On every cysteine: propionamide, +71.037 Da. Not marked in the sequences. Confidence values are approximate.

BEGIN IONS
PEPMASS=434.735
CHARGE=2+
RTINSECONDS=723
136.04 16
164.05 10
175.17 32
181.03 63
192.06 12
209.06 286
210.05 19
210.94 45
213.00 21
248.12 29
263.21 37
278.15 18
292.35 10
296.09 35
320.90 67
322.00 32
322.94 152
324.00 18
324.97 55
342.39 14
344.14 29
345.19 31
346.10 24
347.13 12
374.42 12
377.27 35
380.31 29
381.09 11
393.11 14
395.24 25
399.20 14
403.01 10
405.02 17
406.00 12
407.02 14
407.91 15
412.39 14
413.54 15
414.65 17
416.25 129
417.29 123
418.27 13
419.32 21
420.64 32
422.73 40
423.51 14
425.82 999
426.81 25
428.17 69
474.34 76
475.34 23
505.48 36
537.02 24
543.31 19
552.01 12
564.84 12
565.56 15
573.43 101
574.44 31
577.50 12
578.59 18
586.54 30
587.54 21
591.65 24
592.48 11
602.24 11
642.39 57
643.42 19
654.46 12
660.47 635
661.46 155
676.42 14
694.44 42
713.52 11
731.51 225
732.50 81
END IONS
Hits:
  HASVGLER (confidence 99%)
Molecular formula: C36H61N13O12
Monoisotopic mass: 867.4563 Da
Bonds covered: 6 of 7
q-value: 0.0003
Stretches of unproven order: L6-E7
Ions assigned:
y1 175.17
y3 417.29
y4 474.34
y5 573.43
y6 660.47
y7 731.51
b2 209.06
b4 395.24
b7 694.44
y6-H2O 642.39
b4-H2O 377.27
precursor-H2O 2+ 425.82
y3 13C 418.27
y4 13C 475.34
y5 13C 574.44
y6 13C 661.46
y7 13C 732.50

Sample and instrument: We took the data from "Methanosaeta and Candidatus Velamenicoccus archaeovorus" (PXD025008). The sample: run type: fraction series; organism: Methanosaeta and Candidatus Velamenicoccus archaeovorus (enrichment culture); material: cells; medium: methanogenic medium with limonene as carbon source; extract: 10 000 S pellet (10kS cells); fraction: gel slice 10. Peptides were produced with trypsin as the protease. Fragmentation by CID; spectra measured on LTQ Orbitrap Velos. Fragment tolerance: 0.5 m/z.